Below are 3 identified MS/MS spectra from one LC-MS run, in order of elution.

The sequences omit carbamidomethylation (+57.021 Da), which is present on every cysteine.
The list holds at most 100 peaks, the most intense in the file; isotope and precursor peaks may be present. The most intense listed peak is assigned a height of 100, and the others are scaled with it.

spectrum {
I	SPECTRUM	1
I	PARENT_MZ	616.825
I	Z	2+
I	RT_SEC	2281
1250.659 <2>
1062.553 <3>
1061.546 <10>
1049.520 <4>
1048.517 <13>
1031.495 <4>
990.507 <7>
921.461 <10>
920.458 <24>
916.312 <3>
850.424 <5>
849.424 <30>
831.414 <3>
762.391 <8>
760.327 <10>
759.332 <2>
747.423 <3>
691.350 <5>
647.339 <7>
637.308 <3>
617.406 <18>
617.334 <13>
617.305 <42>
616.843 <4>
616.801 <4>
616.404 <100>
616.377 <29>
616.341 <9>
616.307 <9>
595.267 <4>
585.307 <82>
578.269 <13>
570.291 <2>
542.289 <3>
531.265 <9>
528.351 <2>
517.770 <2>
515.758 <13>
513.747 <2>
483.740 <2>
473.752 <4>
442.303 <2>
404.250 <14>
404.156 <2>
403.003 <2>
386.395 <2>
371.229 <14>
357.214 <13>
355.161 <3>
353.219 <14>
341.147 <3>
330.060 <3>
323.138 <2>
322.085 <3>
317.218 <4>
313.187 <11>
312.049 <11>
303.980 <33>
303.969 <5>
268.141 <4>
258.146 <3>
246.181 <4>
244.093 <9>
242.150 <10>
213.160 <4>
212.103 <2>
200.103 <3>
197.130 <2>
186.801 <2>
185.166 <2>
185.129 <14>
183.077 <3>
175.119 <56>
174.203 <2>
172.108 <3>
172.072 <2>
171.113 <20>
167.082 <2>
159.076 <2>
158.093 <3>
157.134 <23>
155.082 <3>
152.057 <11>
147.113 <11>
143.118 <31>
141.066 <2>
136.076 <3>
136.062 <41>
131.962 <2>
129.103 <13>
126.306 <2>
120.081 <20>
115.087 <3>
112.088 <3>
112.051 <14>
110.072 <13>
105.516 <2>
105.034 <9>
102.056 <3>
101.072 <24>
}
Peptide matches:
1. ALQASALNAW(diox)R | strong
Bonds covered: 7 of 10 | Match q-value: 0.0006 | Neutral mass: 1231.635 Da
Fragment matches: 175.119 (y_1+ +R), 578.269 (y_4+ +NAW(diox)), 691.350 (y_5+ +L), 762.391 (y_6+ +A), 849.424 (y_7+ +S), 920.458 (y_8+ +A), 1048.517 (y_9+ +Q), 185.129 (b_2+ +AL), 313.187 (b_3+ +Q), 542.289 (b_6+ +ASA), 158.093 (y_1-NH3+), 831.414 (y_7-H2O+), 1031.495 (y_9-NH3+), 515.758 (y_9-H2O++), 157.134 (a_2+), 404.156 (int NAW(diox)), 101.072 (imm(Q)), 112.088 (imm(R-NH3)), 850.424 (y_7+ 13C), 921.461 (y_8+ 13C), 1049.520 (y_9+ 13C)

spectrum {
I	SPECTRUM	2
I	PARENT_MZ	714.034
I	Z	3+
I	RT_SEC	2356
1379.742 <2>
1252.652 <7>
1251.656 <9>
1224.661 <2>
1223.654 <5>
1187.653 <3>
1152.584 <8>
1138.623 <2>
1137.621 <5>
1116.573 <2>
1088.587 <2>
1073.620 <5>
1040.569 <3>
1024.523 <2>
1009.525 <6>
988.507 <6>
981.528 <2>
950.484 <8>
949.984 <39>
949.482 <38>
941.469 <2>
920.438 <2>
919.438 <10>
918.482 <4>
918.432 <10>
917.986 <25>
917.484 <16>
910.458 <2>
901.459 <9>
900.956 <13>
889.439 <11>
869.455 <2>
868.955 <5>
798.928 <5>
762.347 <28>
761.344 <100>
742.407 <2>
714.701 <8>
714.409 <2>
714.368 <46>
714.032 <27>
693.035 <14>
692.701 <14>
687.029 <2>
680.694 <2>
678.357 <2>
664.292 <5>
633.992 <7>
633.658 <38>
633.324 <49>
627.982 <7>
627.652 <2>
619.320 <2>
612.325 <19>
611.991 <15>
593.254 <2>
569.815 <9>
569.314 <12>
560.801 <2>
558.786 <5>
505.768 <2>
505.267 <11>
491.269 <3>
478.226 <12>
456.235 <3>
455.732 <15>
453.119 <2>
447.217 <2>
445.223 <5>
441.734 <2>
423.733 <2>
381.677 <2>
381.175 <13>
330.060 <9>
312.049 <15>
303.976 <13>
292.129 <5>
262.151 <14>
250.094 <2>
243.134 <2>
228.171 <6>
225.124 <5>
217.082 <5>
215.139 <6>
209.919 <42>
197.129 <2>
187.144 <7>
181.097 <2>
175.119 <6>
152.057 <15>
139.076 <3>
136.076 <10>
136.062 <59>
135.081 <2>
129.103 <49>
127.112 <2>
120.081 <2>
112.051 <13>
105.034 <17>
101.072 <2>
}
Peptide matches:
1. (fo)-TLPGM(ox)NRPIQVKPADSESR | strong
Bonds covered: 12 of 18 | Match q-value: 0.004 | Neutral mass: 2139.080 Da
Fragment matches: 175.119 (y_1+ +R), 262.151 (y_2+ +S), 478.226 (y_4+ +SE), 593.254 (y_5+ +D), 664.292 (y_6+ +A), 761.344 (y_7+ +P), 381.175 (y_7++), 889.439 (y_8+ +K), 445.223 (y_8++), 988.507 (y_9+ +V), 1116.573 (y_10+ +Q), 558.786 (y_10++), 798.928 (y_14++), 900.956 (y_16++ +GM(ox)), 949.482 (y_17++ +P), 633.324 (y_17+++), 243.134 (b_2+ +(fo)-TL), 1024.523 (b_9+), 1152.584 (b_10+ +Q), 1251.656 (b_11+ +V), 1379.742 (b_12+ +K), 868.955 (y_16-CH4SO++), 917.484 (y_17-CH4SO++), 225.124 (b_2-H2O+), 447.217 (b_8-H2O++), 1088.587 (b_10-CH4SO+), 1187.653 (b_11-CH4SO+), 215.139 (a_2+), 1223.654 (a_11+), 692.701 (precursor-CH4SO+++), 714.032 (precursor+++), 101.072 (imm(Q)), 381.677 (y_7++ 13C), 633.658 (y_17+++ 13C), 633.992 (y_17+++ 13C2), 693.035 (precursor-CH4SO+++ 13C), 714.368 (precursor+++ 13C), 714.701 (precursor+++ 13C2), 762.347 (y_7+ 13C), 869.455 (y_16-CH4SO++ 13C), 901.459 (y_16++ 13C), 917.986 (y_17-CH4SO++ 13C), 918.482 (y_17-CH4SO++ 13C2), 949.984 (y_17++ 13C), 950.484 (y_17++ 13C2), 1224.661 (a_11+ 13C), 1252.652 (b_11+ 13C)

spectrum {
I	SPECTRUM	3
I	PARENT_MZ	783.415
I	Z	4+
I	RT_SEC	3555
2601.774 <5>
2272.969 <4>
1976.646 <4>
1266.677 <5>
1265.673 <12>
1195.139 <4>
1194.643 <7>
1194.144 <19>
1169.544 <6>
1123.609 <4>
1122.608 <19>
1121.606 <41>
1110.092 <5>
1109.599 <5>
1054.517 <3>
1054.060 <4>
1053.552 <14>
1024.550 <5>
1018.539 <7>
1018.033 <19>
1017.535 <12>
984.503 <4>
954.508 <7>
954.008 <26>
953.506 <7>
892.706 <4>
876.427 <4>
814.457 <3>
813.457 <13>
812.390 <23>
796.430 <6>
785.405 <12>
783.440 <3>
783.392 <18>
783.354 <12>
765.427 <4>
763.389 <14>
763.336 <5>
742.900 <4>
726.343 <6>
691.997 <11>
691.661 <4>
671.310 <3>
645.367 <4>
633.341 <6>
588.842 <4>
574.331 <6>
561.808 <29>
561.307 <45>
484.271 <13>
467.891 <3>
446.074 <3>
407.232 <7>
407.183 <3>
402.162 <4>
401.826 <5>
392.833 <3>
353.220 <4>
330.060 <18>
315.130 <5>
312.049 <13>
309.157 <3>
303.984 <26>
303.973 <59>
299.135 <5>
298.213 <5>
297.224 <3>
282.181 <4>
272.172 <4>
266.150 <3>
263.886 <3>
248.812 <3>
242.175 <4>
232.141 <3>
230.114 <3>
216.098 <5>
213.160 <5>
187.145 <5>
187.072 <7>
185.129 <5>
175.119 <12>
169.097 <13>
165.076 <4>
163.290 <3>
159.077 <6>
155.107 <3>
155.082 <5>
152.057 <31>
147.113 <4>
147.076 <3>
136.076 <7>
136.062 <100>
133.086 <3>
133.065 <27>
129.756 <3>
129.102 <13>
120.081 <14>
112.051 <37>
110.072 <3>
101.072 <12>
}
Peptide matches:
1. ADQSQTLPALAGAPTAHAHAVPGPGPAAATLGGR selected as M+1 | strong
Bonds covered: 13 of 33 | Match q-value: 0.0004 | Neutral mass: 3129.631 Da (M+1 peak)
Fragment matches: 175.119 (y_1+ +R), 232.141 (y_2+ +G), 574.331 (y_6+), 645.367 (y_7+ +A), 813.457 (y_9+ +PA), 407.232 (y_9++), 484.271 (y_11++ +PG), 1024.550 (y_12+ +G), 1121.606 (y_13+ +P), 561.307 (y_13++), 953.506 (y_21++), 1017.535 (y_23++ +GA), 1109.599 (y_25++ +LA), 187.072 (b_2+ +AD), 315.130 (b_3+ +Q), 796.430 (y_9-NH3+), 726.343 (b_7-H2O+), 159.077 (a_2+), 282.181 (int LPA), 309.157 (int PGPG), 353.220 (int PALA), 101.072 (imm(Q)), 110.072 (imm(H)), 561.808 (y_13++ 13C), 814.457 (y_9+ 13C), 954.008 (y_21++ 13C), 954.508 (y_21++ 13C2), 1018.033 (y_23++ 13C), 1018.539 (y_23++ 13C2), 1110.092 (y_25++ 13C), 1122.608 (y_13+ 13C), 1123.609 (y_13+ 13C2)

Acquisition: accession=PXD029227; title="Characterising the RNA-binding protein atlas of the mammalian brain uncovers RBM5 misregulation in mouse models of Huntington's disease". Species: Mus musculus. Digestion of the proteins employed trypsin. The spectra were recorded with HCD fragmentation.